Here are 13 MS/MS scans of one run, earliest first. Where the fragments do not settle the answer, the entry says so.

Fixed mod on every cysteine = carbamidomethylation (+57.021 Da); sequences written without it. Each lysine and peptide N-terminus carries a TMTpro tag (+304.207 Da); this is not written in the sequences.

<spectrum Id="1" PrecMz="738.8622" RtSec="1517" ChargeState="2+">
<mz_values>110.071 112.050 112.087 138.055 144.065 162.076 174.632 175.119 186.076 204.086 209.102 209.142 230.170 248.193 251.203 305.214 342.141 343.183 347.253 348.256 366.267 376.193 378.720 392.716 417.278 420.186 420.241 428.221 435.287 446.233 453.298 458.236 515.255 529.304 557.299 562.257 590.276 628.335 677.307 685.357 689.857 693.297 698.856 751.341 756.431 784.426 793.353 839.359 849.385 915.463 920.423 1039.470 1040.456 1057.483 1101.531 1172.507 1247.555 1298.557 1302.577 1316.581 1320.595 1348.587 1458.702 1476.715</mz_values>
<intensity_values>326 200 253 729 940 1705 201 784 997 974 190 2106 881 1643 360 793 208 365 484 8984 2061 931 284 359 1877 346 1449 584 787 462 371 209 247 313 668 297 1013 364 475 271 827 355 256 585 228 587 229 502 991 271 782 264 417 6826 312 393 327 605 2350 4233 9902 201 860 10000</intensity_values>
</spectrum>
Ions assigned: 110.071 is H immonium; 112.087 is R-NH3 immonium; 175.119 is y1; 305.214 is intact tag; 376.193 is y3; 392.716 is b5 2+; 420.241 is b1; 458.236 is b6 2+; 529.304 is a2; 557.299 is b2; 562.257 is y5; 628.335 is b3; 685.357 is b4; 693.297 is y6; 756.431 is a5; 784.426 is b5; 849.385 is y8; 915.463 is b6; 920.423 is y9; 1039.470 is y10-H2O; 1040.456 is y10-NH3; 1057.483 is y10; 1101.531 is b8; 1476.715 is parent
Top candidate: DHAGVMGESNR (99%)
Bond coverage: 8 of 10; Protein: Rap1 GTPase-GDP dissociation stimulator 1 (Rap1gds1, A0A0G2K1D2); Position in protein: 458-468; Organism: Rattus norvegicus; Residues the ladder does not order: G7-E8, S9-N10

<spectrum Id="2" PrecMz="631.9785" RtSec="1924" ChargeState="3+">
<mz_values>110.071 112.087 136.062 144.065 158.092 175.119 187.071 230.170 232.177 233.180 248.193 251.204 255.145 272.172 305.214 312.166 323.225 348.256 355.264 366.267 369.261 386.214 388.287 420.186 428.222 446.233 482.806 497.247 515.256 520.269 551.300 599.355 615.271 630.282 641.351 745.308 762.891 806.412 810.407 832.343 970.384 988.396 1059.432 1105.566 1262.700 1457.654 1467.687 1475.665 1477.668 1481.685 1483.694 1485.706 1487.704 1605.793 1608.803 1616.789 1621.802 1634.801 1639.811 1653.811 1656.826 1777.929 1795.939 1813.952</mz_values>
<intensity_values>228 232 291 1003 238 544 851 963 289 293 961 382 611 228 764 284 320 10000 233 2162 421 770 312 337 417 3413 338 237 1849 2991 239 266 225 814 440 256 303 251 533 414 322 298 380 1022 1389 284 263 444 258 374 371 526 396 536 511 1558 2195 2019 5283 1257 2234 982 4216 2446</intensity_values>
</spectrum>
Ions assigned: 112.087 is R-NH3 immonium; 158.092 is y1-NH3; 175.119 is y1; 255.145 is y2-NH3; 272.172 is y2; 305.214 is intact tag; 312.166 is y3-NH3; 369.261 is b1 2+; 386.214 is y4; 482.806 is b4-H3PO4 2+; 497.247 is y5-H2O; 515.256 is y5; 630.282 is y6; 641.351 is b7-H3PO4 2+; 745.308 is y7; 762.891 is b10-H3PO4 2+; 832.343 is y8; 988.396 is y10-H3PO4; 1059.432 is y11-H3PO4
Top candidate: KASS[+79.9663]SDDEGGPR (70%); else KAS[+79.9663]SSDDEGGPR (30%)
Protein: A-kinase anchor protein 12 (Akap12, Q5QD51); Position in protein: 681-692; Organism: Rattus norvegicus

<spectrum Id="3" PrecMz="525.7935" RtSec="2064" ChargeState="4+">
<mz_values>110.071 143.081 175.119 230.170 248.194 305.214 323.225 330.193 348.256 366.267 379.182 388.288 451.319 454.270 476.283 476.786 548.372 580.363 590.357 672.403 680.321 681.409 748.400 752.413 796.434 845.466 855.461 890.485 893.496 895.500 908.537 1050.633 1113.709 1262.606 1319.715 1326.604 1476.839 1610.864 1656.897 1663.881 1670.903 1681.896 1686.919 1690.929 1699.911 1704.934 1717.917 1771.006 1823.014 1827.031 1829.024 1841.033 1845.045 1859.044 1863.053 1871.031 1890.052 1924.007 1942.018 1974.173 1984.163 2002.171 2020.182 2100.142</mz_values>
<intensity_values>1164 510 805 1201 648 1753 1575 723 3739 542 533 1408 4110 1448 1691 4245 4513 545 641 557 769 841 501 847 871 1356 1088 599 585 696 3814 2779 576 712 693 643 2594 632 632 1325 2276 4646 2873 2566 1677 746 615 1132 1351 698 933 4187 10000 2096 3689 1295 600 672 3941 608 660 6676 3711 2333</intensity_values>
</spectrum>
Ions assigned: 305.214 is intact tag; 330.193 is b3-H3PO4 2+; 379.182 is b3 2+; 451.319 is y1; 580.363 is y2; 590.357 is b2; 672.403 is y6 2+; 681.409 is y3; 1113.709 is y4; 2100.142 is parent
Top candidate: ERS[+79.9663]TEKTEK (90%)
Bond coverage: 6 of 8; Residues the ladder does not order: E1-R2, T4-E5

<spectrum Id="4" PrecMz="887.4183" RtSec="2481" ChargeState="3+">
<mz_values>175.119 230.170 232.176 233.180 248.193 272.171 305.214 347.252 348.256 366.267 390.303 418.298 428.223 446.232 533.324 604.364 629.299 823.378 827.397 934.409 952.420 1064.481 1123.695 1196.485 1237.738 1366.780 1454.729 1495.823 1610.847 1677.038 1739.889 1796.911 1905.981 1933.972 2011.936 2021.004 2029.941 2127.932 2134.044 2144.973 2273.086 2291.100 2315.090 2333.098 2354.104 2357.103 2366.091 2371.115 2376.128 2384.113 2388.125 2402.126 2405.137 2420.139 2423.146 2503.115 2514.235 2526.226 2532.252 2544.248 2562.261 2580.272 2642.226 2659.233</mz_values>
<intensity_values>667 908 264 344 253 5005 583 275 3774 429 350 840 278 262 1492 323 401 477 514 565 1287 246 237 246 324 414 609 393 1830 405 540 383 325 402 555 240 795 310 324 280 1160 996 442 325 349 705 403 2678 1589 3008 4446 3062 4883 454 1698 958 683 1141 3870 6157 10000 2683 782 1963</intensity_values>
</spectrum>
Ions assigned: 175.119 is y1; 272.171 is y2; 305.214 is intact tag; 390.303 is a1; 418.298 is b1; 428.223 is y4-H3PO4; 533.324 is b2; 604.364 is b3; 629.299 is y6-H3PO4; 823.378 is y8-H3PO4; 952.420 is y9-H3PO4; 1123.695 is b5; 1196.485 is y11-H3PO4; 1237.738 is b6; 1366.780 is b7; 1495.823 is b8; 1610.847 is b9; 1739.889 is b10; 1796.911 is b11; 1905.981 is a12; 1933.972 is b12; 2021.004 is b13; 2029.941 is y16-H3PO4; 2127.932 is y16; 2144.973 is y17-H3PO4; 2291.100 is b16-H3PO4
Top candidate: IDASKNEEDEGHSNSS[+79.9663]PR (85%); else IDASKNEEDEGHS[+79.9663]NSSPR (10%); else IDASKNEEDEGHSNS[+79.9663]SPR (5%)
Bond coverage: 14 of 17; Protein: Heterogeneous nuclear ribonucleoprotein D0 (Hnrnpd, Q9JJ54); Position in protein: 66-83; Organism: Rattus norvegicus; Residues the ladder does not order: S4-K5, N14-S16

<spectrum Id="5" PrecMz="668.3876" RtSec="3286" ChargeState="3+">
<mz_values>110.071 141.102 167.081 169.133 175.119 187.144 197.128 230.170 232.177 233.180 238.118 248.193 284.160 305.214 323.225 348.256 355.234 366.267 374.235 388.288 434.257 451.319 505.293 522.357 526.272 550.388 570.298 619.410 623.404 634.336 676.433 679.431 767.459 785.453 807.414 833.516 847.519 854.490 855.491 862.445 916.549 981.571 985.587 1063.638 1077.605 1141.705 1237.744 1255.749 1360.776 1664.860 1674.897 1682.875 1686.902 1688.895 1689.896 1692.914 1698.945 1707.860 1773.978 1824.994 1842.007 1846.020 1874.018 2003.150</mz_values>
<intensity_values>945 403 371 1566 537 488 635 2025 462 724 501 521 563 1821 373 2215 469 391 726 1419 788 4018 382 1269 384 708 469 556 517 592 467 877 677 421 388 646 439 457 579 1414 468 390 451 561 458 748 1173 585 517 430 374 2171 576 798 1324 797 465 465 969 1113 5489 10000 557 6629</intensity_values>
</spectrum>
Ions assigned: 305.214 is intact tag; 434.257 is b1; 451.319 is y1; 505.293 is b2; 634.336 is b3; 785.453 is y8 2+; 862.445 is b5; 1141.705 is y4; 2003.150 is parent
Top candidate: EAELDEKEK (90%)
Bond coverage: 5 of 8; Protein: Ankyrin 2 (Ank2, A0A0G2KAS9); Position in protein: 13-21; Organism: Rattus norvegicus; Residues the ladder does not order: L4-D5, E6-E8

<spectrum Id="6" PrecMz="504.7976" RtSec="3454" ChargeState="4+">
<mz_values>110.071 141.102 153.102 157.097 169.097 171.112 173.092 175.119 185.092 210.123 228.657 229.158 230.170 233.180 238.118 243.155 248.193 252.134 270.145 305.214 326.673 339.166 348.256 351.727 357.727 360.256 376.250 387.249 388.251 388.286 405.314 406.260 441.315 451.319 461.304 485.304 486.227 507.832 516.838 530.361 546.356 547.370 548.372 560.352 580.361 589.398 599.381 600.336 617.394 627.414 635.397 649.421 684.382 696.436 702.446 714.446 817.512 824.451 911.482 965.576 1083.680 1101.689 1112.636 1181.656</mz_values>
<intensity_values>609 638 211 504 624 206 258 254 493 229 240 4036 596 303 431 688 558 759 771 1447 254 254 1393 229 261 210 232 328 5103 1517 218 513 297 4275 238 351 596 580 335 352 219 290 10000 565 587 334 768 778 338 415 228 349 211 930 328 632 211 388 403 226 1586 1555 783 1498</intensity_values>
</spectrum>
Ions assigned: 252.134 is internal PAT-H2O; 270.145 is internal PAT; 305.214 is intact tag; 351.727 is y4-H2O 2+; 451.319 is y1; 485.304 is b2-H3PO4; 486.227 is b1; 507.832 is b4-H3PO4 2+; 530.361 is y2-H2O; 548.372 is y2; 599.381 is internal PKS-H2O; 600.336 is b5 2+; 617.394 is internal PKS; 627.414 is internal PPK; 635.397 is b7-H3PO4 2+; 649.421 is y3; 684.382 is b7 2+; 702.446 is y4-H2O; 714.446 is internal PPKS; 817.512 is y5; 1101.689 is b5-H3PO4; 1112.636 is b4; 1181.656 is b5-H2O
Top candidate: T[+79.9663]PPKSPATPK (98%)
Bond coverage: 6 of 9; Protein: Microtubule-associated protein 2 (Map2, P15146); Position in protein: 1652-1661; Organism: Rattus norvegicus; Residues the ladder does not order: P2-K4, P6-A7

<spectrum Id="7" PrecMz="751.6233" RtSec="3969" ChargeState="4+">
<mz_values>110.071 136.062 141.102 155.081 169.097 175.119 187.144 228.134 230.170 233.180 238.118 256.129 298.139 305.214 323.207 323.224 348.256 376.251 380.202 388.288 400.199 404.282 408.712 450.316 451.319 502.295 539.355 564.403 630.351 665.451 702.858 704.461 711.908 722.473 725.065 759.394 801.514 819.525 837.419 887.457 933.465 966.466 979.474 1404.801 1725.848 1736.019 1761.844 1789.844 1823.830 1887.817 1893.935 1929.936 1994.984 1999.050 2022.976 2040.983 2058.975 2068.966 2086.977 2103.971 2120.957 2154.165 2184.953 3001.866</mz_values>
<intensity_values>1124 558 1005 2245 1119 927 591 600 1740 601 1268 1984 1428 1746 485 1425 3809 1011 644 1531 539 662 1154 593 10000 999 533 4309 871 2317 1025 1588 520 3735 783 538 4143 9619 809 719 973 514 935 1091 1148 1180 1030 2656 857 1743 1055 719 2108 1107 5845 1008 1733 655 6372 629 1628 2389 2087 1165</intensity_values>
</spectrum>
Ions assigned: 141.102 is internal PA-CO; 155.081 is internal PG; 169.097 is internal PA; 238.118 is internal PGT-H2O; 256.129 is internal PGT; 298.139 is internal PAE; 305.214 is intact tag; 348.256 is a1; 376.251 is b1; 451.319 is y1; 502.295 is b3-H3PO4; 564.403 is y2; 630.351 is b4-H3PO4; 665.451 is y3; 704.461 is y4-H2O; 722.473 is y4; 759.394 is y20 3+; 801.514 is y5-H2O; 819.525 is y5; 887.457 is b7-H3PO4; 979.474 is b18-H3PO4 2+; 1789.844 is b16-H3PO4; 1823.830 is b16-CH4SO; 1887.817 is b16; 2086.977 is b19-H3PO4; 2120.957 is b19-CH4SO; 2184.953 is b19
Top candidate: AGS[+79.9663]QEGASM[+15.9949]EGSRPAAPAEPGTLK (90%)
Bond coverage: 8 of 23; Protein: HID1 domain containing (Hid1, D4A0C3); Position in protein: 591-614; Organism: Rattus norvegicus; Residues the ladder does not order: G2-Q4, E5-A16, P17-E19

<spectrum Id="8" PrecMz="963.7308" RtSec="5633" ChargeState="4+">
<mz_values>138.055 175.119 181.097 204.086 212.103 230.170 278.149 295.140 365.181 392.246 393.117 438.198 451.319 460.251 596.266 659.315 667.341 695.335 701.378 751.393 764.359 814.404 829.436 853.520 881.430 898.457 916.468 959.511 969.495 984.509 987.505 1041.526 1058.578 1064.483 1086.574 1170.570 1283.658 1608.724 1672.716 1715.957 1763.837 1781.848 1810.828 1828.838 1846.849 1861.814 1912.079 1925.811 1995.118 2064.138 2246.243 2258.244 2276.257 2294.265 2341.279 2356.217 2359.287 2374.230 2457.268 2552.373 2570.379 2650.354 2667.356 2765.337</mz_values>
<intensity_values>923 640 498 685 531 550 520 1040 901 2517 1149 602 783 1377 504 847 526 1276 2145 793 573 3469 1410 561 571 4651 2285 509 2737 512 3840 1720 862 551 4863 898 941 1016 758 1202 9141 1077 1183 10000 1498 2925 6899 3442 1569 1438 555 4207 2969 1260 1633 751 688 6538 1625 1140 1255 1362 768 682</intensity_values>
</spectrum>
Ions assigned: 175.119 is y1; 212.103 is internal PN; 392.246 is b1; 393.117 is internal PNT[+79.9663]; 438.198 is internal PPDQ; 460.251 is y4; 596.266 is internal PPDQSA; 701.378 is b4; 814.404 is y7; 829.436 is b5; 898.457 is b6-H2O; 916.468 is b6; 959.511 is a7; 969.495 is b7-H2O; 984.509 is y9; 987.505 is b7; 1041.526 is y10; 1058.578 is a8; 1086.574 is b8; 1170.570 is y11; 1283.658 is y12; 1715.957 is y13; 1912.079 is y15; 1995.118 is y16-H3PO4; 2276.257 is y19-H3PO4; 2356.217 is y19-H2O; 2374.230 is y19; 2457.268 is y20-H3PO4
Top candidate: SPPDQSAVPNT[+79.9663]PPST[+79.9663]PVKLEGGLPQEPTSR (75%); else SPPDQSAVPNT[+79.9663]PPS[+79.9663]TPVKLEGGLPQEPTSR (15%); else SPPDQSAVPNTPPS[+79.9663]T[+79.9663]PVKLEGGLPQEPTSR (10%)
Protein: Alpha-adducin (Add1, Q63028); Position in protein: 600-629; Organism: Rattus norvegicus

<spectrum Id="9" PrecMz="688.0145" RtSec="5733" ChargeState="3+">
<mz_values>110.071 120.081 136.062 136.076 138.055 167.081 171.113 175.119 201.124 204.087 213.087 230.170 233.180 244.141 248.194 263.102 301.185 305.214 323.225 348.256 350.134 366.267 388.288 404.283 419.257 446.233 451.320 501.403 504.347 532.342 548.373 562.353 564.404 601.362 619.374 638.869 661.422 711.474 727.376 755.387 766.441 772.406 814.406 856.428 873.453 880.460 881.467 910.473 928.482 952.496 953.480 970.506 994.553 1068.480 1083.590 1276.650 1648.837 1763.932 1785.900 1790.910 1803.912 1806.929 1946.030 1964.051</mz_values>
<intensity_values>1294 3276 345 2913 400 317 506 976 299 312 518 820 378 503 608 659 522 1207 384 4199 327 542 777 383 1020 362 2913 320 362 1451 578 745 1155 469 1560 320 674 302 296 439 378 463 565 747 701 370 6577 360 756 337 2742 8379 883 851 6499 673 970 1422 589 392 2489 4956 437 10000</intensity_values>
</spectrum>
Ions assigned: 120.081 is F immonium; 175.119 is y1; 244.141 is y2-H3PO4; 305.214 is intact tag; 350.134 is internal SFD; 419.257 is b1; 504.347 is a2; 532.342 is b2; 601.362 is b3-H2O; 619.374 is b3; 766.441 is b4; 772.406 is y7-H3PO4; 873.453 is y8-H3PO4; 881.467 is b5; 970.506 is y9-H3PO4; 994.553 is b6; 1068.480 is y9; 1083.590 is y10-H3PO4
Top candidate: NLSFDIPTGSLRDS[+79.9663]R (95%); else NLSFDIPTGS[+79.9663]LRDSR (5%)
Bond coverage: 7 of 14; Residues the ladder does not order: P7-S14

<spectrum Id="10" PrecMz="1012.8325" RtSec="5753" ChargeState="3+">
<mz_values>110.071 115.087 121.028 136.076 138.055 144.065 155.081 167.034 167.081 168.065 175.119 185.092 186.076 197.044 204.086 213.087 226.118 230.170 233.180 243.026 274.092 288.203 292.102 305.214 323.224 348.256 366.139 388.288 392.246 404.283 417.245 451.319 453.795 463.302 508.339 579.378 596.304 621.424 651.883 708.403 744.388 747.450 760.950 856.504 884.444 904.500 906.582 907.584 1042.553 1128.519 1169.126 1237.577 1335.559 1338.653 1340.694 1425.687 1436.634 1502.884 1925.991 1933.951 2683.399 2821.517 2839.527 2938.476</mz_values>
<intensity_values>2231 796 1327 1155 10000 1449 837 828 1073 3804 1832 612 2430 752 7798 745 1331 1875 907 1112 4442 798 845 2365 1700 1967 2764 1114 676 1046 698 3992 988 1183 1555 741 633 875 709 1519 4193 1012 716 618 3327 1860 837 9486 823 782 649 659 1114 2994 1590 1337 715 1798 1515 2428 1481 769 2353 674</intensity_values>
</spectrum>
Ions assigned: 175.119 is y1; 288.203 is y2; 305.214 is intact tag; 392.246 is b1; 417.245 is y3; 596.304 is internal PPSNLS; 651.883 is b7-H3PO4 2+; 744.388 is y6; 884.444 is y8-H3PO4; 907.584 is b3-H3PO4; 1128.519 is y10-H3PO4; 1338.653 is y12-H3PO4; 1425.687 is y13-H3PO4; 1436.634 is y12; 1502.884 is b9-H3PO4; 1933.951 is y18-H3PO4
Top candidate: SKT[+79.9663]PPSNLSPIEDAS[+79.9663]PTEELR (60%); else SKTPPS[+79.9663]NLSPIEDAS[+79.9663]PTEELR (35%)
Protein: Protein bassoon (Bsn, O88778); Position in protein: 1085-1105; Organism: Rattus norvegicus

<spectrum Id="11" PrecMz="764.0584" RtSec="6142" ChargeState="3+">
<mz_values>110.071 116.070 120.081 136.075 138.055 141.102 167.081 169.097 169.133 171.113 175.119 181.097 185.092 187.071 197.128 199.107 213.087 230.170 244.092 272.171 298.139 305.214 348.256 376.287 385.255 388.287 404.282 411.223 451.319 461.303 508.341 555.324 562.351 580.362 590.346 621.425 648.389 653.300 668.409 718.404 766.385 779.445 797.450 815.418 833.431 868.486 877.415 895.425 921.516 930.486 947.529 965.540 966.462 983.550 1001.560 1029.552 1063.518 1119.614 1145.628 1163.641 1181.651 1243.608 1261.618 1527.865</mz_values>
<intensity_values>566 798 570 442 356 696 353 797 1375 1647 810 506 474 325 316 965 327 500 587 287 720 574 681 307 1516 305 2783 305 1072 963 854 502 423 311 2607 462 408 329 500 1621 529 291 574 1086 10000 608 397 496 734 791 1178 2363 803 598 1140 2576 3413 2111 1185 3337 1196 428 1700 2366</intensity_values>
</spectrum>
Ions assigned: 141.102 is internal PA-CO; 169.097 is internal PA; 169.133 is internal PV-CO; 171.113 is internal PT-CO; 175.119 is y1; 181.097 is internal PT-H2O; 185.092 is internal DP-CO; 187.071 is internal GE; 197.128 is internal PV; 199.107 is internal PT; 213.087 is internal DP; 244.092 is internal QD; 298.139 is internal PAE; 305.214 is intact tag; 376.287 is a1; 385.255 is y3; 404.282 is b1; 411.223 is internal PAEL; 461.303 is b2; 555.324 is y5-H3PO4; 562.351 is a3; 590.346 is b3; 653.300 is y5; 668.409 is y6-H3PO4; 718.404 is b4; 766.385 is y6; 797.450 is y7-H3PO4; 815.418 is b5-H2O; 833.431 is b5; 868.486 is y8-H3PO4; 877.415 is y7-H2O; 895.425 is y7; 930.486 is b6; 965.540 is y9-H3PO4; 966.462 is y8; 1001.560 is a7; 1029.552 is b7; 1063.518 is y9; 1163.641 is y11-H3PO4; 1243.608 is y11-H2O; 1261.618 is y11
Top candidate: VGEQDPVPTPAELTS[+79.9663]PIR (95%); else VGEQDPVPTPAELT[+79.9663]SPIR (5%)
Bond coverage: 14 of 17; Residues the ladder does not order: P8-T9, T14-S15, P16-I17

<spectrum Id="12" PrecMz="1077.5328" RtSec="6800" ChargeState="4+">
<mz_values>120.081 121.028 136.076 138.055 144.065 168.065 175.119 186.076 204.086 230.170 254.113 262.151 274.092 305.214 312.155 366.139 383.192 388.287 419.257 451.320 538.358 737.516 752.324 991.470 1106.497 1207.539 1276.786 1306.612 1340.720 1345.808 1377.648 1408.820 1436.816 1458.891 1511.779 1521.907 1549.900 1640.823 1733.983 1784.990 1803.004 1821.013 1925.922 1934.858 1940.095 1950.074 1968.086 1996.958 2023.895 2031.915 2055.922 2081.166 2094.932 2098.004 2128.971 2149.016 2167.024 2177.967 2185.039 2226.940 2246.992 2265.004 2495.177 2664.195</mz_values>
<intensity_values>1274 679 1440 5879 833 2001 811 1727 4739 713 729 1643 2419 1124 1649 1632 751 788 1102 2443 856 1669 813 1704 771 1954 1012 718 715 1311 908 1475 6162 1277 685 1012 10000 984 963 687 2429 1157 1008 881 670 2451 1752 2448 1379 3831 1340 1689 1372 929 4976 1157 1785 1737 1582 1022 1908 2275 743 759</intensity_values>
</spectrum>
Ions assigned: 120.081 is F immonium; 175.119 is y1; 262.151 is y2; 305.214 is intact tag; 538.358 is b5 2+; 737.516 is b1; 991.470 is y9; 1106.497 is y10; 1207.539 is y11; 1276.786 is b7; 1306.612 is y12; 1377.648 is y13; 1408.820 is a8; 1436.816 is b8; 1521.907 is a9; 1549.900 is b9; 1733.983 is b11; 1803.004 is b12-H2O; 1821.013 is b12; 1934.858 is y18-H3PO4; 1940.095 is a13; 1950.074 is b13-H2O; 1968.086 is b13; 2031.915 is y19-H3PO4; 2081.166 is b14; 2128.971 is y20-H3PO4; 2226.940 is y20
Top candidate: KPAGISNCLPSSFLPPPES[+79.9663]FDAVTDSGIEEVDSR (99%)
Bond coverage: 16 of 33; Residues the ladder does not order: P2-I5, S6-N7, P10-S11, P15-D21, S26-D32

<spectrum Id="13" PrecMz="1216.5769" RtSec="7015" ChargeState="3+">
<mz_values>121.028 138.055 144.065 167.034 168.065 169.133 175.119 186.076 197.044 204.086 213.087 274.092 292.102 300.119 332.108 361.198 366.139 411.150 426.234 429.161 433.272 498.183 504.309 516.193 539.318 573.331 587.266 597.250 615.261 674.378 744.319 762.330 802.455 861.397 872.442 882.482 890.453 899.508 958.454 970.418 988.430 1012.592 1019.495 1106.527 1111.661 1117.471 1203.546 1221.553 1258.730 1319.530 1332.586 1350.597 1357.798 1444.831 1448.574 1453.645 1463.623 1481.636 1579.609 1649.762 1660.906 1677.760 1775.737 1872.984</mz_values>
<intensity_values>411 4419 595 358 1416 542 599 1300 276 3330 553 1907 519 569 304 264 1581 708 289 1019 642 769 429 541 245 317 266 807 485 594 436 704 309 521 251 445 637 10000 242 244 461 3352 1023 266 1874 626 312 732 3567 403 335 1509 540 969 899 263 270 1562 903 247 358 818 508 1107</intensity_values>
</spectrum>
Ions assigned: 175.119 is y1; 213.087 is internal PD; 300.119 is internal PDS; 332.108 is internal ESD; 361.198 is y2; 426.234 is internal PGSAL; 429.161 is internal PDSE; 433.272 is b1; 504.309 is b2; 516.193 is internal PDSES; 539.318 is internal PGSALL; 573.331 is b3-H3PO4; 615.261 is internal PDSESV; 674.378 is b4-H3PO4; 802.455 is y7; 882.482 is y8-NH3; 890.453 is b6-H3PO4; 899.508 is y8; 970.418 is b6-H2O; 988.430 is b6; 1012.592 is y9; 1019.495 is b7-H3PO4; 1106.527 is b8-H3PO4; 1111.661 is y10; 1117.471 is b7; 1221.553 is b9-H3PO4; 1258.730 is y11; 1319.530 is b9; 1350.597 is b10-H3PO4; 1357.798 is y12; 1444.831 is y13; 1448.574 is b10; 1481.636 is b11-H3PO4; 1579.609 is b11; 1660.906 is y15; 1677.760 is b13-H3PO4; 1775.737 is b13; 1872.984 is y17
Top candidate: QAS[+79.9663]TSEESDEMPVPDSESVFVIPGSALLWR (70%); else QAST[+79.9663]SEESDEMPVPDSESVFVIPGSALLWR (20%); else QASTS[+79.9663]EESDEMPVPDSESVFVIPGSALLWR (5%)
Protein: Oxysterol-binding protein-related protein 1 (Osbpl1a, Q8K4M9); Position in protein: 806-835; Organism: Rattus norvegicus

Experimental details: The sample was taken from Rattus norvegicus. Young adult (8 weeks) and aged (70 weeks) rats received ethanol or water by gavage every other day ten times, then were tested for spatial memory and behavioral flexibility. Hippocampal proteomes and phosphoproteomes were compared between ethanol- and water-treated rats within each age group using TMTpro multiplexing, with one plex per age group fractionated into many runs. Sample conditions: material: hippocampus; time: aged (70 weeks old at start); extract: phosphopeptide enrichment; tmt mix: ethanol gavage and water gavage rats; fraction: 5. Cleavage enzyme: trypsin. Source instrument: Q Exactive HF.